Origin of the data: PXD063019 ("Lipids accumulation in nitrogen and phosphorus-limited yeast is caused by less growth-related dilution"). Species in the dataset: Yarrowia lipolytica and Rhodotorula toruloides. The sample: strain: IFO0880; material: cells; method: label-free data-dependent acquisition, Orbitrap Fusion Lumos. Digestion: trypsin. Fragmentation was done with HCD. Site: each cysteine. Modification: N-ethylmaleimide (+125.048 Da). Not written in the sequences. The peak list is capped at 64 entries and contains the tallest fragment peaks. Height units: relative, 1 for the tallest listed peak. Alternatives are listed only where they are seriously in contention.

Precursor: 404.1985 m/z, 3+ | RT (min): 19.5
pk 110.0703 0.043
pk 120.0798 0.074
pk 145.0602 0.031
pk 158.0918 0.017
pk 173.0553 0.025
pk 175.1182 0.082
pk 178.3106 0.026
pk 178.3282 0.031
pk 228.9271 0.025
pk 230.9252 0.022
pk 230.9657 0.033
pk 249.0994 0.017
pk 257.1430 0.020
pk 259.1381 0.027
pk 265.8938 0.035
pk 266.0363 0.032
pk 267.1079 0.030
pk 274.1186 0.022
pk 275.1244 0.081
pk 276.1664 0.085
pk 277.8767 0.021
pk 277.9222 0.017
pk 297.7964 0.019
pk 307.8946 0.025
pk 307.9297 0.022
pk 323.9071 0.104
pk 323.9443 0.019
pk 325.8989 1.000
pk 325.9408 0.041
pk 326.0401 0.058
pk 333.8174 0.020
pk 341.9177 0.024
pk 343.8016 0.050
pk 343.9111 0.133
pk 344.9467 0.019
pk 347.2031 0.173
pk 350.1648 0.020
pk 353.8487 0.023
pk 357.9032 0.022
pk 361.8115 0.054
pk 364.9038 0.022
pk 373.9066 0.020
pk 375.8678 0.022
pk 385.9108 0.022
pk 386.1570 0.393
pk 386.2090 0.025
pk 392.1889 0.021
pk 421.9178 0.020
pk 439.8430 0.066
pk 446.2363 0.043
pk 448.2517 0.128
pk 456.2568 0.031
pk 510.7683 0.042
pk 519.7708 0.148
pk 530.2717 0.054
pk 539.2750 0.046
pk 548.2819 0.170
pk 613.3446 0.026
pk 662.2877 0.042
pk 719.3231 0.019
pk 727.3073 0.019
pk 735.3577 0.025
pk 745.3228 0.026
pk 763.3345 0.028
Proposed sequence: N[Deamidated]GFREGTTATR (confidence 99%)
PTMs: deamidation on N1
Formula: C49H79N17O19
Precursor error: -0.1 ppm
Cleavages seen: 9 of 10
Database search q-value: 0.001
Observed mass: 1209.574 Da
Peak labels:
imm(F) 120.0798
a2 145.0602
y1-NH3 158.0918
b2 173.0553
y1 175.1182
y2-NH3 259.1381
y2 276.1664
y3 347.2031
y8++ 446.2363
y4 448.2517
y9-H2O++ 510.7683
y9++ 519.7708
y10-H2O++ 539.2750
y10++ 548.2819
b6 662.2877
y7 735.3577
b7-H2O 745.3228
b7 763.3345